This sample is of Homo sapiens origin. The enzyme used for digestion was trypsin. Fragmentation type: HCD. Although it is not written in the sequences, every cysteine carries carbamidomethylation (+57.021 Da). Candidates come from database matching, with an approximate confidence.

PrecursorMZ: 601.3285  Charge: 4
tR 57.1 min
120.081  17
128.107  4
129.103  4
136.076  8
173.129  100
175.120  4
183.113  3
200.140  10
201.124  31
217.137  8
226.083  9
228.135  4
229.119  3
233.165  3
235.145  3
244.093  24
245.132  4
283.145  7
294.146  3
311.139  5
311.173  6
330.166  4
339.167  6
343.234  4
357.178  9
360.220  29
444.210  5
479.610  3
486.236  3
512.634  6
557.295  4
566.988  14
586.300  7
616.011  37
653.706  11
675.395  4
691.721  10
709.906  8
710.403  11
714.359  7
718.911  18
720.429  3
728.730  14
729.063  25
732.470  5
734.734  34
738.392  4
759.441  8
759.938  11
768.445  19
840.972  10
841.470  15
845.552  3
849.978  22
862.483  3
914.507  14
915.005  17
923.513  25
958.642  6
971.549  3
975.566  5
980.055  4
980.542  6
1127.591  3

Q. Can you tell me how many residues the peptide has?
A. It contains 20 residues.

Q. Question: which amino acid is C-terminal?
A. Arginine (R)

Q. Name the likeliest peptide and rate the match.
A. TVENIFYVSFIVRDGFARIR [firm]

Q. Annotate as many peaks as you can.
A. 120.081 Imm-F, 136.076 Imm-Y, 173.129 a2, 175.120 y1, 183.113 b2-H2O, 200.140 NI-CO internal, 201.124 b2, 226.083 EN-H2O internal, 228.135 NI internal, 229.119 VE internal, 244.093 EN internal, 283.145 FY-CO internal, 311.139 FY internal, 330.166 b3, 339.167 ENI-H2O internal, 357.178 ENI internal, 360.220 y6^2, 444.210 b4, 479.610 y12^3, 512.634 y13^3, 557.295 b5, 566.988 y14^3, 616.011 y15^3, 653.706 y16^3, 675.395 y11^2, 691.721 y17^3, 709.906 y12-H2O^2, 710.403 y12-NH3^2, 718.911 y12^2, 734.734 y18^3, 759.441 y13-H2O^2, 759.938 y13-NH3^2, 768.445 y13^2, 840.972 y14-H2O^2, 841.470 y14-NH3^2, 849.978 y14^2, 914.507 y15-H2O^2, 915.005 y15-NH3^2, 923.513 y15^2, 971.549 y16-NH3^2, 980.055 y16^2

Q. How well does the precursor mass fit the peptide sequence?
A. The deviation from the calculated m/z of 601.3299 is -2.4 ppm.

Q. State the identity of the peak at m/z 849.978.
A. m/z 849.978 is assigned as y14^2, that is, the last 14 residues (YVSFIVRDGFARIR), charge 2+.

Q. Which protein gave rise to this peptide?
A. EP300-interacting inhibitor of differentiation 3 (EID3, Q8N140), residues 255 to 274.

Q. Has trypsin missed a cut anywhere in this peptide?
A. Yes, 2: after R13 and R18.